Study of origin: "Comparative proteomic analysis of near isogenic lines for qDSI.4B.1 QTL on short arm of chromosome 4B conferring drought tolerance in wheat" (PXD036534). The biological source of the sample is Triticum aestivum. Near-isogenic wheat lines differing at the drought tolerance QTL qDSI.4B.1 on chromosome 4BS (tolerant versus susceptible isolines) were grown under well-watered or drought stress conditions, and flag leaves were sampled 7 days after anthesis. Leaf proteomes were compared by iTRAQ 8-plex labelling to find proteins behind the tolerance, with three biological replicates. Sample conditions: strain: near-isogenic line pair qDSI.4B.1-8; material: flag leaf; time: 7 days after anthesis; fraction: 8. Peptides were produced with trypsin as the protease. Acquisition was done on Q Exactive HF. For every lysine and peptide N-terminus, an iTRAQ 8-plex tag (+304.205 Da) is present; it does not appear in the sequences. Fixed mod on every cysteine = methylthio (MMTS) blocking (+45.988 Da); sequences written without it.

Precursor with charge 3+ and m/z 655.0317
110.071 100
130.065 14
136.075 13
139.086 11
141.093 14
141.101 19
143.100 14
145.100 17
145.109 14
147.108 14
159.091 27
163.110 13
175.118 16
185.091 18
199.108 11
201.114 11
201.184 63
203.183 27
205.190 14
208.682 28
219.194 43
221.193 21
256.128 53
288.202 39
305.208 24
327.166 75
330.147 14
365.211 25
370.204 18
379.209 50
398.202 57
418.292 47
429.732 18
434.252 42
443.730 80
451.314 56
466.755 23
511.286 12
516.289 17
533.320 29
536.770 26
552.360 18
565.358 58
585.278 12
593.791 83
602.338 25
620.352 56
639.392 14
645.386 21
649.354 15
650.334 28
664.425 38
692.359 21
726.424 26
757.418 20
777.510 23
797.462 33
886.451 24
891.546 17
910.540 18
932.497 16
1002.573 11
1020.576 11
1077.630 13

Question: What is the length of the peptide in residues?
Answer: 11 residues long.

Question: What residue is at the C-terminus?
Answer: Lysine (K)

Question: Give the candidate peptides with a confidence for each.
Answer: {"EVSHEWNLVNK": 0.99}

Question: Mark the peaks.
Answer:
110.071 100 imm. H
130.065 14 none
136.075 13 none
139.086 11 none
141.093 14 none
141.101 19 none
143.100 14 none
145.100 17 none
145.109 14 none
147.108 14 none
159.091 27 imm. W
163.110 13 none
175.118 16 none
185.091 18 none
199.108 11 none
201.114 11 none
201.184 63 none
203.183 27 none
205.190 14 none
208.682 28 none
219.194 43 none
221.193 21 none
256.128 53 none
288.202 39 none
305.208 24 whole tag
327.166 75 none
330.147 14 none
365.211 25 none
370.204 18 b4-H2O 2+
379.209 50 b4 2+
398.202 57 none
418.292 47 none
429.732 18 none
434.252 42 b1
443.730 80 b5 2+
451.314 56 y1
466.755 23 none
511.286 12 none
516.289 17 none
533.320 29 b2
536.770 26 b6 2+
552.360 18 none
565.358 58 y2
585.278 12 b7-NH3 2+
593.791 83 b7 2+
602.338 25 b3-H2O
620.352 56 b3
639.392 14 none
645.386 21 none
649.354 15 prec-NH3 3+
650.334 28 b8 2+
664.425 38 y3
692.359 21 none
726.424 26 none
757.418 20 b4
777.510 23 y4
797.462 33 none
886.451 24 b5
891.546 17 y5
910.540 18 none
932.497 16 none
1002.573 11 none
1020.576 11 none
1077.630 13 y6

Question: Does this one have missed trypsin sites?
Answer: Zero missed sites.

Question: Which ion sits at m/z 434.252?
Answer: That's b1 at m/z 434.252, in other words the first residue (E), charge 1+.

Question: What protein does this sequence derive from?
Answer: Heat shock protein 90 (LOC543319, F4Y595), residues 255 to 265; the same sequence is also encoded elsewhere (other genes: 6).